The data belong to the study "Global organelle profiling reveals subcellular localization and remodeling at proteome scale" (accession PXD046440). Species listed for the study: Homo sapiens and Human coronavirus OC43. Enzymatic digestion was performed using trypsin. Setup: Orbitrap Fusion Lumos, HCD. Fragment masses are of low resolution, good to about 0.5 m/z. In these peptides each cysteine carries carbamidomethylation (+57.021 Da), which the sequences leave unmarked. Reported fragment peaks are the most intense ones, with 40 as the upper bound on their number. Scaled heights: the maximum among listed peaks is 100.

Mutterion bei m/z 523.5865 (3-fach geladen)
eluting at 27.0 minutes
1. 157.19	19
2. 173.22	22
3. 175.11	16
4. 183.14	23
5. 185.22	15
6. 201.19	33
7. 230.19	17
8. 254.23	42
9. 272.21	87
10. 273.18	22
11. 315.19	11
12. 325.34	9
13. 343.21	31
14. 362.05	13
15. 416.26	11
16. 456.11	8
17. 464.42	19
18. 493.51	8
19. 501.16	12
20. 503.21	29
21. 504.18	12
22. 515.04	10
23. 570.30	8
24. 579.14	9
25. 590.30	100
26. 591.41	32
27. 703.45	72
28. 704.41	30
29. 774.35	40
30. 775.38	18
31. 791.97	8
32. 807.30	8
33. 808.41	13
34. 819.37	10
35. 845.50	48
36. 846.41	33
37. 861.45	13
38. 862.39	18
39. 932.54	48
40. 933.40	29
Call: ANEHQ[Deamidated]GIGFLNDPR (doubtful); alternatively AN[Deamidated]EHQGIGFLNDPR (doubtful); alternatively ANEHQGIGFLN[Deamidated]DPR (doubtful); alternatively ANEHQGIGFLNDPR selected as M+1 (doubtful)
Precursor neutral mass: 1567.738 Da
Fragment assignments (top candidate):
1. 157.19	19 <y1-H2O+>
2. 173.22	22 <?>
3. 175.11	16 <y1+>
4. 183.14	23 <?>
5. 185.22	15 <?>
6. 201.19	33 <?>
7. 230.19	17 <?>
8. 254.23	42 <y2-H2O+>
9. 272.21	87 <y2+>
10. 273.18	22 <?>
11. 315.19	11 <b3+>
12. 325.34	9 <?>
13. 343.21	31 <?>
14. 362.05	13 <?>
15. 416.26	11 <?>
16. 456.11	8 <y12-H2O+++>
17. 464.42	19 <?>
18. 493.51	8 <?>
19. 501.16	12 <y4+>
20. 503.21	29 <?>
21. 504.18	12 <?>
22. 515.04	10 <?>
23. 570.30	8 <?>
24. 579.14	9 <?>
25. 590.30	100 <?>
26. 591.41	32 <?>
27. 703.45	72 <?>
28. 704.41	30 <?>
29. 774.35	40 <?>
30. 775.38	18 <?>
31. 791.97	8 <?>
32. 807.30	8 <?>
33. 808.41	13 <b8+>
34. 819.37	10 <?>
35. 845.50	48 <?>
36. 846.41	33 <?>
37. 861.45	13 <?>
38. 862.39	18 <?>
39. 932.54	48 <?>
40. 933.40	29 <?>